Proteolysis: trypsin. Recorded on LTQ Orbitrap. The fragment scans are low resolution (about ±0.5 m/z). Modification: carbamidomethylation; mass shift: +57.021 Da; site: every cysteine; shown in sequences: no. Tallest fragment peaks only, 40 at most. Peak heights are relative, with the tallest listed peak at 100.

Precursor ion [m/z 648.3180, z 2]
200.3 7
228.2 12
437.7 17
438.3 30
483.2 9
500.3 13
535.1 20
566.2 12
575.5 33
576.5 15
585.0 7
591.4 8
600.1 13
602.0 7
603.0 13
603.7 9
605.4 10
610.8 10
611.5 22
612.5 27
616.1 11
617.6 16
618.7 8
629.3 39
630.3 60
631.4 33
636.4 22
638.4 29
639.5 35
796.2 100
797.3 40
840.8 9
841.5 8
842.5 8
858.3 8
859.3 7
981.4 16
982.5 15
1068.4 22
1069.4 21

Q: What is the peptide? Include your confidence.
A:
* NLSGQPNFPCR(+6) [99%]

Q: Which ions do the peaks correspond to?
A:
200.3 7 a2+
228.2 12 b2+
437.7 17 unassigned
438.3 30 y3+
483.2 9 b5-NH3+
500.3 13 b5+
535.1 20 y9++
566.2 12 unassigned
575.5 33 unassigned
576.5 15 unassigned
585.0 7 y4+
591.4 8 y10++
600.1 13 unassigned
602.0 7 unassigned
603.0 13 unassigned
603.7 9 unassigned
605.4 10 unassigned
610.8 10 unassigned
611.5 22 unassigned
612.5 27 unassigned
616.1 11 unassigned
617.6 16 unassigned
618.7 8 unassigned
629.3 39 unassigned
630.3 60 unassigned
631.4 33 unassigned
636.4 22 unassigned
638.4 29 unassigned
639.5 35 parent-H2O++
796.2 100 y6+
797.3 40 y6+ iso1
840.8 9 unassigned
841.5 8 unassigned
842.5 8 unassigned
858.3 8 b8+
859.3 7 unassigned
981.4 16 y8+
982.5 15 unassigned
1068.4 22 y9+
1069.4 21 unassigned

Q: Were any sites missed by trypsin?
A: None were missed.